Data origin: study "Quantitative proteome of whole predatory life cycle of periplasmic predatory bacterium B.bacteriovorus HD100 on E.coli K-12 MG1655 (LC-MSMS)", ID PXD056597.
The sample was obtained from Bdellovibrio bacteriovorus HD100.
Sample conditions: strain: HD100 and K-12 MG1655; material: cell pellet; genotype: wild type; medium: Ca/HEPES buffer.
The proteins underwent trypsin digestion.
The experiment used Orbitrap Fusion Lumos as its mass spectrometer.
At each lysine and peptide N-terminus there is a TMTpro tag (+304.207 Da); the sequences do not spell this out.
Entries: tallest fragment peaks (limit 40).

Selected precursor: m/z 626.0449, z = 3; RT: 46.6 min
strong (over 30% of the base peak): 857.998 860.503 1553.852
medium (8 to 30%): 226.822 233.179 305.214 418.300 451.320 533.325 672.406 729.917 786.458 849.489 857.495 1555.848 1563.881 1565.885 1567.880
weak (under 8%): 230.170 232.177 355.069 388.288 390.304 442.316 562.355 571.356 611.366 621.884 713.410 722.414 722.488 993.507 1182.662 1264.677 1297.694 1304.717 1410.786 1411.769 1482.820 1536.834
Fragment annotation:
- 305.214: tag ion
- 390.304: a1
- 418.300: b1
- 442.316: y2++
- 451.320: y1
- 533.325: b2
- 562.355: y4-H2O++
- 571.356: y4++
- 621.884: y5++
- 672.406: y6++
- 713.410: b7++
- 729.917: y7++
- 993.507: b6
Best hit: IDTTEEKK (confidence 99%)
Molecular formula: C64[13C]21H145N13[15N]6O26
Monoisotopic mass: 1875.1135 Da
Explained intensity: 23%
Bonds covered: 6 of 7
Species: Bdellovibrio bacteriovorus
Residues whose order the peaks leave open: none